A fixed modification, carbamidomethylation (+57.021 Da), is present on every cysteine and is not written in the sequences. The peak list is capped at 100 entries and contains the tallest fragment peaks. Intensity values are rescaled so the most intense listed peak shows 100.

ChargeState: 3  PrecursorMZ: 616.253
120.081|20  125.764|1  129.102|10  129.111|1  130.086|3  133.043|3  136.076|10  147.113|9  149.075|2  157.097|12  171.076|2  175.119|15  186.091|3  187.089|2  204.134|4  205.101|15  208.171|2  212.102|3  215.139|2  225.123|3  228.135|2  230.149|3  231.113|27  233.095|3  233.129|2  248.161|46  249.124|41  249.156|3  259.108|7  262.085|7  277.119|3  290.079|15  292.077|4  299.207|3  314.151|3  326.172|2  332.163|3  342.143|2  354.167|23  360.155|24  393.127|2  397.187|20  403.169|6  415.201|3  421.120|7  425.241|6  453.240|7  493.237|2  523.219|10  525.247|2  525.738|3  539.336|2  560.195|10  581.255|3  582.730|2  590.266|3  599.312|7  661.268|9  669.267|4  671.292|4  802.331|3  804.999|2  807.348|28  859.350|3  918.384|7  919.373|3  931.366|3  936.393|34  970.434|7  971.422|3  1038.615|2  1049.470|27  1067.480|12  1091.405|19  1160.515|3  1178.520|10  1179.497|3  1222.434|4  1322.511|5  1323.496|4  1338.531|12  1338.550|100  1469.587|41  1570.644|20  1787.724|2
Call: EFTMCEIEHFCDTK
Confidence: 99%
Protein: Glycine--tRNA ligase (LOC113494610, A0A7E5VKI3)
Residues: 343-356
Species: Trichoplusia ni
Measured neutral mass: 1845.737 Da
Order taken from the database: H9-F10, C11-D12
Explained peaks:
120.08	imm F
129.10	y1-18
130.09	y1-17
133.04	imm C(cam)
147.11	y1
205.10	int. TM-28
230.15	y2-18
233.10	int. TM
248.16	y2
249.12	a2
259.11	b2-18
262.09	int. CE-28
277.12	b2
290.08	int. CE
292.08	int. MC
360.16	b3-18
393.13	int. TMC
403.17	int. CEI
421.12	int. MCE
523.22	y4
525.25	y8(2+)
560.20	int. HFCD
581.26	y9-17(2+)
661.27	y10-17(2+)
807.35	y6
859.35	y13(2+)
918.38	y7-18
919.37	y7-17
936.39	y7
1049.47	y8
1160.52	y9-18
1178.52	y9
1338.55	y10
1469.59	y11
1570.64	y12

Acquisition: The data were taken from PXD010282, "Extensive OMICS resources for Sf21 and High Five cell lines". Species listed for the study: Spodoptera frugiperda and Trichoplusia ni. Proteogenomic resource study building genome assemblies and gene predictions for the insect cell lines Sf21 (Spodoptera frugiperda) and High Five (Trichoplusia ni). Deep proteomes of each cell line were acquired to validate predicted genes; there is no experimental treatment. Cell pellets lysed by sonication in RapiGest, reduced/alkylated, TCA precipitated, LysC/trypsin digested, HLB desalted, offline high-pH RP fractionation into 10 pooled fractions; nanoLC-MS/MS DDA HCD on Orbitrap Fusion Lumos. Experimental condition: strain: High Five; material: cells; extract: tryptic peptides, high pH reversed-phase prefractionated; method: MaxQuant Andromeda peak list, HCD FTMS. The peptides result from digestion with trypsin. Charge deconvolution was applied to those fragments whose charge was readable.